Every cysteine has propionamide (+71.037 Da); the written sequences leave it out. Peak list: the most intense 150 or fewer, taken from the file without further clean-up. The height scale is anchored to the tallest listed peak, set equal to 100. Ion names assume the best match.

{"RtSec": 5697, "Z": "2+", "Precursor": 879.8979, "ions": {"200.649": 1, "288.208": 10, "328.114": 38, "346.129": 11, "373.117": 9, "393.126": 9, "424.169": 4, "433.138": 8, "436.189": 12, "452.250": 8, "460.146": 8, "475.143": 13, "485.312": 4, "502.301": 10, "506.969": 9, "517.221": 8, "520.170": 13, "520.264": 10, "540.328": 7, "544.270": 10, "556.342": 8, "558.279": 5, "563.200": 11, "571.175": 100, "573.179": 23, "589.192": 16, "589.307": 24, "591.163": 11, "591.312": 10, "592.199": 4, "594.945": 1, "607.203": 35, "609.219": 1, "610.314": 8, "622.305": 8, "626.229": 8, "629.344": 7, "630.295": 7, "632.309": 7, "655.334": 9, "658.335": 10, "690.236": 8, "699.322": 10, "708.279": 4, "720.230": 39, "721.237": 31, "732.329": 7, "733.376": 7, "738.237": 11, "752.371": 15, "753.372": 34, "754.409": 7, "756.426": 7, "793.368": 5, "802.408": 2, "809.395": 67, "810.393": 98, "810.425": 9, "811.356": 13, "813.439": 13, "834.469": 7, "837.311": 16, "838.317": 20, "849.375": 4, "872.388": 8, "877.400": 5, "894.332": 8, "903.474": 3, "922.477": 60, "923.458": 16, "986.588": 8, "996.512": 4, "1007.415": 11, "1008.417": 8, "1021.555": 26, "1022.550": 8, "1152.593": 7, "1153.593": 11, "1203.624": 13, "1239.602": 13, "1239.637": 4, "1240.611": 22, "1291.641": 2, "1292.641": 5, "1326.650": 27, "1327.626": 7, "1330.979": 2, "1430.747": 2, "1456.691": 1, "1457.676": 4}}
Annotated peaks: y_4 589.307 | y_5 +Y 752.371 | y_6 +G 809.395 | y_7 +L 922.477 | y_9 +MV 1152.593 | y_11 +SS 1326.650 | b_3 +(ac)-SCE 433.138 | b_4 +S 520.170 | b_5 +S 607.203 | b_6 +M 738.237 | b_7 +V 837.311 | b_9 +LG 1007.415 | b_5-H2O 589.192 | b_6-H2O 720.230 | b_6-H2O M+1 721.237 | b_9 M+1 1008.417
Best hit: (ac)-SCESSMVLGYWDIR - 0.99
PTMs: acetylation on the N-terminus; Elemental formula: C76H115N19O25S2; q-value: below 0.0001; Source protein: Glutathione S-transferase Mu 3 (GSTM3, P21266); Residues: 2-15; Organism: Homo sapiens; Precursor neutral mass: 1757.781 Da; Order not fixed by the main ion series: S1-E3, W11-R14

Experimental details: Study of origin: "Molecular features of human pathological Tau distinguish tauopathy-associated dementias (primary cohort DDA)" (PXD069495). Organism(s): Homo sapiens. Experimental condition: material: cerebral cortex; clinical group: chronic traumatic encephalopathy; extract: sarkosyl-insoluble fraction. Protease used: trypsin. MS/MS acquired on timsTOF Pro.